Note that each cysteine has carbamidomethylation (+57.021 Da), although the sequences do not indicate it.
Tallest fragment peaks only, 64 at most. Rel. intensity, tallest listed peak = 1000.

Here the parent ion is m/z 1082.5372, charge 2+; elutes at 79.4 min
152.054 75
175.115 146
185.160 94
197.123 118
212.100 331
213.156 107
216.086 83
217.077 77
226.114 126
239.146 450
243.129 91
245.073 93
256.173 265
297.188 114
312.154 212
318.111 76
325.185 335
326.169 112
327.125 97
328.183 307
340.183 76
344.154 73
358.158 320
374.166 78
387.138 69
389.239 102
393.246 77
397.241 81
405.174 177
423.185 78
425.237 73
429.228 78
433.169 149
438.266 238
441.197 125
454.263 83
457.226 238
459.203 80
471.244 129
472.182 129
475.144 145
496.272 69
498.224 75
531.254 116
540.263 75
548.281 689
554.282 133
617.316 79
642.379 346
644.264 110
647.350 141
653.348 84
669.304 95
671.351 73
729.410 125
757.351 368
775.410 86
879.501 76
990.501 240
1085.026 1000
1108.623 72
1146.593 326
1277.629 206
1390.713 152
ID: QSAYPNLLMGVSQQVPFER
Estimated confidence: fairly confident, 90%
Formula: C96H150N26O29S
Monoisotopic mass: 2163.0783 Da
Intensity explained: 28%
Cleavages seen: 7 of 18
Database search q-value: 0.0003
Protein: Tail tubular protein B (gp34, A9J7C0)
Location: 5-23
Neutral mass: 2163.060 Da
Order not fixed by the main ion series: Q1-L7, G10-V11, S12-Q13, P16-R19
What each peak is: {"int(PNL)": 325.185, "int(SQQ)": 344.154, "b4-NH3": 433.169, "y4-NH3": 531.254, "y4": 548.281, "b6-NH3": 644.264, "y5": 647.350, "b7-NH3": 757.351, "y6": 775.410, "y8": 990.501, "y10": 1146.593, "y11": 1277.629, "y12": 1390.713}

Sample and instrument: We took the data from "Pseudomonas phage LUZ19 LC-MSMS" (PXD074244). This sample is of Pseudomonas phage LUZ19 origin. Protease: trypsin. Tandem mass spectra were obtained on impact II.